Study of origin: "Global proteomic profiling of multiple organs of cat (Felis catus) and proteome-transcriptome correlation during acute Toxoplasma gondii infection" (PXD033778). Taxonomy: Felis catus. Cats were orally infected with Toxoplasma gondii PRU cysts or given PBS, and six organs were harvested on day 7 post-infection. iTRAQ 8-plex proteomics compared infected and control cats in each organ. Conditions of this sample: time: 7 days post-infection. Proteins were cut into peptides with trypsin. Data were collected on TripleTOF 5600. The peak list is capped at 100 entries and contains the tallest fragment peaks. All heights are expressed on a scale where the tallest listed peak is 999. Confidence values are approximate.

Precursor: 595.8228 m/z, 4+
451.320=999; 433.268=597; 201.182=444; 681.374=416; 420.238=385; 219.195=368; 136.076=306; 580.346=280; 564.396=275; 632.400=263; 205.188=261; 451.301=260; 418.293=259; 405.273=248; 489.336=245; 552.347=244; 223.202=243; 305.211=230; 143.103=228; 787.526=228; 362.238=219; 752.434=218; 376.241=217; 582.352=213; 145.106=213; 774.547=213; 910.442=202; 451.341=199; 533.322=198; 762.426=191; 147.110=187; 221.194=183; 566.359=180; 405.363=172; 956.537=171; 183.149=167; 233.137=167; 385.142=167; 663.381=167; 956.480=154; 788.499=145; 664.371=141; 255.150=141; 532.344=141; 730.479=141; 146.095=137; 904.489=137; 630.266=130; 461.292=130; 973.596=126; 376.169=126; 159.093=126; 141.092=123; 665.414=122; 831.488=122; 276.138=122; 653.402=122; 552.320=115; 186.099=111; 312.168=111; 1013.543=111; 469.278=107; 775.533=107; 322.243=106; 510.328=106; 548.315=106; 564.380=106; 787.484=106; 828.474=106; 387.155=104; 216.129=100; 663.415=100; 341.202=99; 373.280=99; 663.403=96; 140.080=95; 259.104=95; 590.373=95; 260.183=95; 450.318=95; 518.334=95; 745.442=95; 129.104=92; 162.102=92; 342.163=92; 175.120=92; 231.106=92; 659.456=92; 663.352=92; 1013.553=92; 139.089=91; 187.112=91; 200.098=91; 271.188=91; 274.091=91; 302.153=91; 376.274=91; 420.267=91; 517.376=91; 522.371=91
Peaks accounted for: 451.320 y_1; 564.396 y_2; 774.547 y_4; 461.292 y_5++; 362.238 b_1; 433.268 b_2; 580.346 b_3; 681.374 b_4; 1013.543 b_7; 663.381 b_4-H2O; 405.273 a_2; 552.347 a_3
Candidate: [iTRAQ8plex]-GAFTFQGSMIDM[Oxidation]PLLK[iTRAQ8plex]
Assignment confidence: 80%
Alternatives: [iTRAQ8plex]-GAFTFQGSM[Oxidation]IDMPLLK[iTRAQ8plex] (prob. 20%)
Protein match: Citramalyl-CoA lyase (CLYBL, A0ABI7WN51)
Location: 401-416
Species: Felis catus
Measured neutral mass: 2379.262 Da